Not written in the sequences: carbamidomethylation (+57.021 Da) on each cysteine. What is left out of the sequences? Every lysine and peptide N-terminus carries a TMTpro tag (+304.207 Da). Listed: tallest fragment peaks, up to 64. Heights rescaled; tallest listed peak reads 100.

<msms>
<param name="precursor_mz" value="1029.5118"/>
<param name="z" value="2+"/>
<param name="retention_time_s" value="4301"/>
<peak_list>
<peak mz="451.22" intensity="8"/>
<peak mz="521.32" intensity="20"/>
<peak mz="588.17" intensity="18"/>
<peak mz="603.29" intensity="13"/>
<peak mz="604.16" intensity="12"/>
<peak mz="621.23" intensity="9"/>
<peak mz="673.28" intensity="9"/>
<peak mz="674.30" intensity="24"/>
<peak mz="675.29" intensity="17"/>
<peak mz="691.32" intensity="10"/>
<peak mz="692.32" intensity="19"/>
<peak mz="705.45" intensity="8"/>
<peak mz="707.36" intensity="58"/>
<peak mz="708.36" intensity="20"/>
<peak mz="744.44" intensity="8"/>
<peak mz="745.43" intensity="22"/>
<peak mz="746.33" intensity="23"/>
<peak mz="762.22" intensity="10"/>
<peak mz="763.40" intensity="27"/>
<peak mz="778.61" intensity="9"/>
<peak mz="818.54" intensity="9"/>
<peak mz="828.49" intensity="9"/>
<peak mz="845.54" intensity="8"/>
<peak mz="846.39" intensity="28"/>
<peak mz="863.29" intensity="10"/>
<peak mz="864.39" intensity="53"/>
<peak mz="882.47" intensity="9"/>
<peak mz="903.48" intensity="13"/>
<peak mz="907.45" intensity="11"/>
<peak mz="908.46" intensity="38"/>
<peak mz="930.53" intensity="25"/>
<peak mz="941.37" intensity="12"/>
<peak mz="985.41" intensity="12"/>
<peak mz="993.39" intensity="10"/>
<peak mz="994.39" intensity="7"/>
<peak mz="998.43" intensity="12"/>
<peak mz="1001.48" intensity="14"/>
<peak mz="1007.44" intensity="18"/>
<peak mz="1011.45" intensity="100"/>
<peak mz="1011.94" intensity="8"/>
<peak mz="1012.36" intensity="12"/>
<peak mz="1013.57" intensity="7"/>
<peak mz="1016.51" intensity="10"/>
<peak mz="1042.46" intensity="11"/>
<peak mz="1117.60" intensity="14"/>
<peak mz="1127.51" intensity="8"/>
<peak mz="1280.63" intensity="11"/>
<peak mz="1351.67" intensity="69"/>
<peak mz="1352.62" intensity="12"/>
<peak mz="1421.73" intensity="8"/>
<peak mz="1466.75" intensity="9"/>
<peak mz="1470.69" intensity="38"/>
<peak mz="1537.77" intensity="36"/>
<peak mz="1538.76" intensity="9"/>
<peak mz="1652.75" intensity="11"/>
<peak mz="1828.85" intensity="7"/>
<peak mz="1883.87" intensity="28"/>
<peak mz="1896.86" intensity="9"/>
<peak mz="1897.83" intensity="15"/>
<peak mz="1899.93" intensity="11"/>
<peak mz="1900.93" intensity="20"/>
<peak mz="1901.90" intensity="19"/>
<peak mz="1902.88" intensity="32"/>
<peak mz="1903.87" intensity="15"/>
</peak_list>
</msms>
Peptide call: TDADAYTLSLDQVADR (fairly confident, 90%)
Calculated monoisotopic mass: 2057.0238 Da; Share of listed intensity explained: 35%; Bonds covered: 10 of 15
Annotation: 521.32 is b2, 588.17 is y5, 707.36 is b4, 708.36 is b4 isotope, 903.48 is y8, 941.37 is b6, 1016.51 is y9, 1042.46 is b7, 1117.60 is y10, 1127.51 is a8, 1280.63 is y11, 1351.67 is y12, 1352.62 is y12 isotope, 1466.75 is y13, 1470.69 is b11, 1537.77 is y14, 1538.76 is y14 isotope, 1652.75 is y15, 1883.87 is b15

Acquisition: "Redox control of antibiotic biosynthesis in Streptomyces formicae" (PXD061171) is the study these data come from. The sample comes from Streptomyces formicae. Experimental condition: material: whole-cell biomass; medium: SFM agar; time: 5 days growth. The sample was digested using trypsin. Fragment spectra were generated by CID and measured on Orbitrap Eclipse. Low-resolution MS/MS; allow 0.5 m/z on fragment masses.